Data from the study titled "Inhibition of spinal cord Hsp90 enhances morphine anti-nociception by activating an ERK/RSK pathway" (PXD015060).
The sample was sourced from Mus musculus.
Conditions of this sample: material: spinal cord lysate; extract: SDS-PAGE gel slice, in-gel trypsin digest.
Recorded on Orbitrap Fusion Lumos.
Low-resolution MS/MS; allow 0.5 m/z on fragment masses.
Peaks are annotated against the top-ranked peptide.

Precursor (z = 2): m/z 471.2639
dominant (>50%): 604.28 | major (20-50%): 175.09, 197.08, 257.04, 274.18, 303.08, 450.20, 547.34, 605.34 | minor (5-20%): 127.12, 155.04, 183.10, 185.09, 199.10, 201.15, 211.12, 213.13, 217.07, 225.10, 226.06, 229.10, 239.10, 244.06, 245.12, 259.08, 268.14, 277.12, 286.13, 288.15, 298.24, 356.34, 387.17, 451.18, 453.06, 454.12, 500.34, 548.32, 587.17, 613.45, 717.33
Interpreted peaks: y1 175.09, a2 197.08, b2 225.10, y4++ 274.18, y2-NH3 286.13, y2 303.08, y3 450.20, y4 547.34, y4 M+1 548.32, y5 604.28, y5 M+1 605.34, y6 717.33
Sequences that fit:
  (-nh3)-QIIGPFQR (prob. 0.99)
Elemental formula: C44H68N12O11
Calculated mass: 940.5131 Da
Precursor mass error: +0.2 ppm
Taxon: Mus musculus
Neutral mass: 940.513 Da